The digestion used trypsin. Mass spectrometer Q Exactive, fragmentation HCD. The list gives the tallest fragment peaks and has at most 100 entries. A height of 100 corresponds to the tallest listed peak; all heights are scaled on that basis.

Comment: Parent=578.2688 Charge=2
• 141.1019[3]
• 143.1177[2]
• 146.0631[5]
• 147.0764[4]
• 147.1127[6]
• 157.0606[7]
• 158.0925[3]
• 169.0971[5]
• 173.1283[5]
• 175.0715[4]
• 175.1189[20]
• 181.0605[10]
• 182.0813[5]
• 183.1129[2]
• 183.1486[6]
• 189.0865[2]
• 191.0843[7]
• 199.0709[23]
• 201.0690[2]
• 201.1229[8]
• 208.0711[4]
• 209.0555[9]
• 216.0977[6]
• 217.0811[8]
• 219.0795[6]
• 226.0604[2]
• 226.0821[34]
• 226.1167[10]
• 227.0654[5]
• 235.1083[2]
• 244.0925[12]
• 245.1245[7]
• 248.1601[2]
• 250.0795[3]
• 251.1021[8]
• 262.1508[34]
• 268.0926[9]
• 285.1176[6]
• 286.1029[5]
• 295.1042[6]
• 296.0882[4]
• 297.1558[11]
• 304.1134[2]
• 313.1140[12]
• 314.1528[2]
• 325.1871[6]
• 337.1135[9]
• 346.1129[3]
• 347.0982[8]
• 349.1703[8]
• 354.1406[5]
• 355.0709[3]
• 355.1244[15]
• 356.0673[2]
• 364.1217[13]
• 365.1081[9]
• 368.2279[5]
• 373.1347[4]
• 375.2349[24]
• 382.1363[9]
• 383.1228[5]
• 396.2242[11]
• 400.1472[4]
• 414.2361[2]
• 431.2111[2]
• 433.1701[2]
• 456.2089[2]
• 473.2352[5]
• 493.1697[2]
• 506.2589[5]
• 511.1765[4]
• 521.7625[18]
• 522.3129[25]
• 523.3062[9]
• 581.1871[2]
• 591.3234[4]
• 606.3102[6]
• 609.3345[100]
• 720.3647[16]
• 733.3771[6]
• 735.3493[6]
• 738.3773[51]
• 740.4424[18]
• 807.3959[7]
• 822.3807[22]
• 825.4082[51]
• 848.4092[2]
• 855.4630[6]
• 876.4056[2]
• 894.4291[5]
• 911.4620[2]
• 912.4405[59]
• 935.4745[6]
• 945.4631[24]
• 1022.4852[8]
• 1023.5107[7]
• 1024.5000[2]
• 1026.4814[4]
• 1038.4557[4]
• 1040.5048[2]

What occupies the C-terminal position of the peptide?
Arginine, written R.

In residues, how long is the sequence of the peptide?
10 amino acid residues.

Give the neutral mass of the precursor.
Neutral mass = 2 × (m/z − 1.00728) = 1154.523 Da.

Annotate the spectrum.
  609.3345 y5
  912.4405 y8
  825.4082 y7
  738.3773 y6
  226.0821 b2-H2O
  262.1508 y2
  375.2349 y3
  199.0709 int SE-H2O
  175.1189 y1
  720.3647 y6-H2O
  244.0925 b2
  313.1140 b3-H2O
  201.1229 int IS
  217.0811 int SE
  245.1245 y2-NH3
  157.0606 int SS-H2O
  807.3959 y7-H2O
  216.0977 a2
  894.4291 y8-H2O
  286.1029 int SSE-H2O
  227.0654 b2-NH3
  173.1283 int IS-CO
  147.0764 int SS-CO
  1026.4814 y9
  591.3234 y5-H2O
  400.1472 b4-H2O
  175.0715 int SS
  158.0925 y1-NH3
  189.0865 int SE-CO
  183.1129 int IS-H2O
  235.1083 int SF
  304.1134 int SSE

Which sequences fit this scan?
#1 ENSSESFISR (99%)

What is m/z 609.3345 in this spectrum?
The ion y5 accounts for m/z 609.3345: the last 5 residues (SFISR), charge 1+.